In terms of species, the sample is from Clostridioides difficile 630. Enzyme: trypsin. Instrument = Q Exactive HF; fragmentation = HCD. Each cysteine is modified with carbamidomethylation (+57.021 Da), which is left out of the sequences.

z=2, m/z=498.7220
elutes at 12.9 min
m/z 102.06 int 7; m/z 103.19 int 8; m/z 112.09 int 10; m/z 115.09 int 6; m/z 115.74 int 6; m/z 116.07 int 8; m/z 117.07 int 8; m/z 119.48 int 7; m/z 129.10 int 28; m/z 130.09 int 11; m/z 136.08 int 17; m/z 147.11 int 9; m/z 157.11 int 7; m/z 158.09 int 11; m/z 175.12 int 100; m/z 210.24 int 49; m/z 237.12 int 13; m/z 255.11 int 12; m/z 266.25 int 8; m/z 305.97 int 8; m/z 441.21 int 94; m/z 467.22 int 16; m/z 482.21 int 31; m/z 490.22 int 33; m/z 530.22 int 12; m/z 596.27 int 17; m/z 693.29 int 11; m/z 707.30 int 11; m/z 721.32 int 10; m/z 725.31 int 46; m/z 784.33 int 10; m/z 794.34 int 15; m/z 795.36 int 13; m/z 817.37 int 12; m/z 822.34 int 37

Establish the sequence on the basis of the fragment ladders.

The precursor appears at m/z 498.7220 with charge 2+; its neutral mass is 995.429 Da.

y series (read from the C-terminus; start 19.018, water plus a proton):
y1 175.12: +156.10 = R
y3 467.22: +292.10 = a gap that could be E + Y
y4 596.27: +129.05 = E
y5 725.31: +129.04 = E
Delta (MH+ - last y): 271.13 = a gap that could be D + R

b ladder, starting at 1.007 for a proton, read from the N-terminus:
b(n) 530.22: +529.21 = an unassigned stretch
b(n) 693.29: +163.07 = Y
Whole peptide (MH+, less water) minus the last b ion: 285.14 = a gap that could be E + R, or V + W

The complement of y 175.12 lies 129.03 from b 693.29: E

Result: <gap 271.13>EEYER, incomplete where a mass is shown.

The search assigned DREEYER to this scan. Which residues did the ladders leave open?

DR accounts for the 271.13 gap (calc. 271.128).
Whole peptide: calculated 995.431 Da, measured 995.429.

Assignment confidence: 99%
Assignments:
* 175.12 = y1
* 441.21 = y6²⁺
* 725.31 = y5
* 136.08 = immonium Y
* 596.27 = y4
* 467.22 = y3
* 255.11 = b2-NH3
* 530.22 = b4
* 693.29 = b5
* 158.09 = y1-NH3
* 707.30 = y5-H2O
* 112.09 = immonium R-NH3
* 102.06 = immonium E
* 157.11 = y1-H2O